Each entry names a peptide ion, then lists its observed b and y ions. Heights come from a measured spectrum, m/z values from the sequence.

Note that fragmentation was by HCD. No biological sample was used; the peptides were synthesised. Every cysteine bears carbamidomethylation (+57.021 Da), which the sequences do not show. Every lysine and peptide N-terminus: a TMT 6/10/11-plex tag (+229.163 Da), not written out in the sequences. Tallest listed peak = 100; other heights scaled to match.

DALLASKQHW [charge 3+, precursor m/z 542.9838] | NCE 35
- 205.097 | 7 (y1)
- 342.156 | 32 (y2)
- 345.197 | 11 (b1)
- 414.240 | 2 (y4(2+))
- 416.234 | 18 (b2)
- 457.756 | 5 (y5(2+))
- 470.215 | 1 (y3)
- 493.274 | 4 (y6(2+))
- 529.318 | 48 (b3)
- 549.817 | 2 (y7(2+))
- 579.368 | 66 (b7(2+))
- 606.359 | 1 (y8(2+))
- 641.877 | 2 (y9(2+))
- 642.402 | 24 (b4)
- 643.398 | 100 (b8(2+))
- 711.927 | 7 (b9(2+))
- 713.440 | 8 (b5)
- 800.472 | 2 (b6)
- 827.473 | 1 (y4)
- 914.505 | 3 (y5)
- 985.542 | 2 (y6)

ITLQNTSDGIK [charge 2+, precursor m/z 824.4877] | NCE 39
- 343.254 | 54 (b1)
- 376.276 | 62 (y1)
- 444.302 | 47 (b2)
- 489.360 | 8 (y2)
- 546.381 | 100 (y3)
- 557.386 | 23 (b3)
- 661.408 | 11 (y4)
- 685.445 | 25 (b4)
- 748.440 | 18 (y5)
- 799.488 | 14 (b5)
- 849.488 | 14 (y6)
- 900.535 | 8 (b6)
- 963.531 | 15 (y7)
- 987.567 | 3 (b7)
- 1091.589 | 9 (y8)
- 1102.594 | 26 (b8)
- 1159.616 | 10 (b9)
- 1204.673 | 6 (y9)
- 1272.700 | 6 (b10)
- 1305.721 | 18 (y10)

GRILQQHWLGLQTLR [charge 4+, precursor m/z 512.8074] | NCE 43
- 175.119 | 56 (y1)
- 222.150 | 15 (b2(2+))
- 278.692 | 3 (b3(2+))
- 287.192 | 3 (b1)
- 288.203 | 15 (y2)
- 335.234 | 9 (b4(2+))
- 389.251 | 21 (y3)
- 399.263 | 41 (b5(2+))
- 416.910 | 6 (b8(3+))
- 443.293 | 6 (b2)
- 463.293 | 100 (b6(2+))
- 517.309 | 29 (y4)
- 531.822 | 68 (b7(2+))
- 624.862 | 9 (b8(2+))
- 625.370 | 6 (b14(3+))
- 630.393 | 12 (y5)
- 669.461 | 9 (b4)
- 687.415 | 79 (y6)
- 797.519 | 29 (b5)
- 800.499 | 41 (y7)
- 925.578 | 50 (b6)
- 986.578 | 6 (y8)
- 1062.637 | 6 (b7)

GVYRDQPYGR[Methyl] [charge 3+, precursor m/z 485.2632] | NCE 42
- 189.135 | 100 (y1)
- 246.156 | 13 (y2)
- 287.192 | 15 (b1)
- 353.216 | 5 (b4(2+))
- 386.260 | 33 (b2)
- 409.219 | 18 (y3)
- 410.729 | 20 (b5(2+))
- 474.759 | 13 (b6(2+))
- 506.272 | 42 (y4)
- 549.323 | 20 (b3)
- 634.331 | 16 (y5)
- 749.358 | 13 (y6)

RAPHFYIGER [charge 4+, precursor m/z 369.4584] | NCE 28
- 175.119 | 19 (y1)
- 193.639 | 1 (b1(2+))
- 231.145 | 4 (b4(3+))
- 237.637 | 2 (y4(2+))
- 277.684 | 1 (b3(2+))
- 280.168 | 5 (b5(3+))
- 304.162 | 4 (y2)
- 334.522 | 2 (b6(3+))
- 346.214 | 93 (b4(2+))
- 361.183 | 89 (y3)
- 419.748 | 100 (b5(2+))
- 474.267 | 44 (y4)
- 501.280 | 64 (b6(2+))
- 554.361 | 2 (b3)
- 637.330 | 12 (y5)
- 691.420 | 3 (b4)
- 784.399 | 1 (y6)

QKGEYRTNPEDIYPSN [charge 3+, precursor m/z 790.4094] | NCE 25
- 133.061 | 4 (y1)
- 220.093 | 5 (y2)
- 317.146 | 77 (y3)
- 451.279 | 2 (b4(2+))
- 480.209 | 11 (y4)
- 718.407 | 5 (b8(2+))
- 831.454 | 2 (b10(2+))
- 888.968 | 20 (b11(2+))
- 945.510 | 29 (b12(2+))
- 1027.041 | 100 (b13(2+))
- 1119.084 | 4 (b15(2+))

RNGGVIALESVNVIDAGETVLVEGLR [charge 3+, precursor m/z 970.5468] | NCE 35
- 175.119 | 10 (y1)
- 288.203 | 2 (y2)
- 345.224 | 11 (y3)
- 413.758 | 5 (b6(2+))
- 449.277 | 19 (b7(2+))
- 474.267 | 6 (y4)
- 505.819 | 14 (b8(2+))
- 570.340 | 38 (b9(2+))
- 573.336 | 5 (y5)
- 613.856 | 42 (b10(2+))
- 614.357 | 17 (b4)
- 663.391 | 21 (b11(2+))
- 686.420 | 9 (y6)
- 713.426 | 3 (b5)
- 720.412 | 100 (b12(2+))
- 769.946 | 30 (b13(2+))
- 785.488 | 6 (y7)
- 826.510 | 9 (b6)
- 884.002 | 24 (b15(2+))
- 886.536 | 16 (y8)
- 897.547 | 8 (b7)
- 919.520 | 6 (b16(2+))
- 948.031 | 3 (b17(2+))
- 1010.631 | 7 (b8)
- 1012.552 | 3 (b18(2+))
- 1015.578 | 6 (y9)
- 1072.600 | 31 (y10)
- 1139.673 | 10 (b9)
- 1143.637 | 34 (y11)
- 1226.705 | 8 (b10)
- 1258.664 | 46 (y12)
- 1325.774 | 5 (b11)
- 1371.748 | 40 (y13)
- 1439.817 | 6 (b12)
- 1470.816 | 8 (y14)
- 1584.859 | 10 (y15)

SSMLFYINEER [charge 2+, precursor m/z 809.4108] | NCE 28
- 175.119 | 75 (y1)
- 304.162 | 100 (y2)
- 317.202 | 34 (b1)
- 404.234 | 21 (b2)
- 433.204 | 6 (y3)
- 535.275 | 32 (b3)
- 547.247 | 13 (y4)
- 648.359 | 42 (b4)
- 660.331 | 10 (y5)
- 795.427 | 60 (b5)
- 823.394 | 22 (y6)
- 958.491 | 35 (b6)
- 970.463 | 21 (y7)
- 1071.575 | 20 (b7)
- 1083.547 | 13 (y8)
- 1185.618 | 8 (b8)
- 1214.587 | 8 (y9)
- 1301.620 | 14 (y10)
- 1314.660 | 22 (b9)
- 1443.703 | 12 (b10)

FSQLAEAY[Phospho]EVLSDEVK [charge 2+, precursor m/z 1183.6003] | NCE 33
- 376.276 | 100 (y1)
- 377.239 | 38 (b1)
- 464.271 | 28 (b2)
- 475.344 | 35 (y2)
- 574.324 | 3 (y8(2+))
- 592.329 | 60 (b3)
- 604.387 | 88 (y3)
- 705.413 | 66 (b4)
- 719.414 | 19 (y4)
- 776.450 | 48 (b5)
- 806.446 | 50 (y5)
- 905.493 | 55 (b6)
- 919.530 | 35 (y6)
- 976.530 | 30 (b7)
- 1018.598 | 20 (y7)
- 1147.641 | 17 (y8)
- 1219.560 | 11 (b8)
- 1348.602 | 19 (b9)
- 1390.670 | 11 (y9)
- 1447.671 | 21 (b10)
- 1461.708 | 20 (y10)
- 1560.755 | 18 (b11)
- 1661.787 | 19 (y12)
- 1762.814 | 17 (b13)
- 1774.871 | 8 (y13)
- 1891.856 | 8 (b14)
- 1989.962 | 6 (y15)